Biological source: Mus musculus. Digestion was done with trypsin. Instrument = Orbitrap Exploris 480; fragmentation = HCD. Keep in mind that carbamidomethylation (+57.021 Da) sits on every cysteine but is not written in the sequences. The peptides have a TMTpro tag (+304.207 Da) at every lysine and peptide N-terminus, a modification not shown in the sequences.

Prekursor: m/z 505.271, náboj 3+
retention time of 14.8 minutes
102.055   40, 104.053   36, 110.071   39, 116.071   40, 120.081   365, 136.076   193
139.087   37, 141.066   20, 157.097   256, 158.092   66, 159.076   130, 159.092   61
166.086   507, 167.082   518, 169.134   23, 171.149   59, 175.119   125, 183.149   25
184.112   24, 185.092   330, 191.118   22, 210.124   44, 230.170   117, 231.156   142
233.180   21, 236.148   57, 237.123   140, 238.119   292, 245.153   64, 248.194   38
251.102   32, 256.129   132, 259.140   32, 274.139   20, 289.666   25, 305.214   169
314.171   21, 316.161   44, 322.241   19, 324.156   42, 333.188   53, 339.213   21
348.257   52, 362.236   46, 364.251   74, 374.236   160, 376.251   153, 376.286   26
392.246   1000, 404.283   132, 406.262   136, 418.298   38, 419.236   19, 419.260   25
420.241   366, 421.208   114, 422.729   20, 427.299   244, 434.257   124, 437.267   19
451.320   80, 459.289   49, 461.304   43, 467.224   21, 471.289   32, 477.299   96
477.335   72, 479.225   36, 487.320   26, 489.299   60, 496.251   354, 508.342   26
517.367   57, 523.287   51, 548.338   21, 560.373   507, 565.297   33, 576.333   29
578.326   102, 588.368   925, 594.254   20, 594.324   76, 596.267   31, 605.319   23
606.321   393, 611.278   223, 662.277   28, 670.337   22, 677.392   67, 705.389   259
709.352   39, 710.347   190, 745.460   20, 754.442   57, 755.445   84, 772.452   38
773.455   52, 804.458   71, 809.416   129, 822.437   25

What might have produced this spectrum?
DWVVVDYGTR (prob. 99%)

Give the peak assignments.
immonium Y 136.08
y1-NH3 158.09
immonium W 159.09
y1 175.12
y2-NH3 259.14
intact tag 305.21
internal VVD 314.17
y3-NH3 316.16
y3 333.19
a1 392.25
b1 420.24
y4-NH3 479.23
y4 496.25
a2 578.33
y5-NH3 594.25
b2 606.32
y5 611.28
a3 677.39
b3 705.39
y6 710.35
b4 804.46
y7 809.42

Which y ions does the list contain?
y1, y3, y4, y5, y6 and y7.

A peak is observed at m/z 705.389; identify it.
Assignment for m/z 705.389: b3, i.e. the first 3 residues (DWV), charge 1+.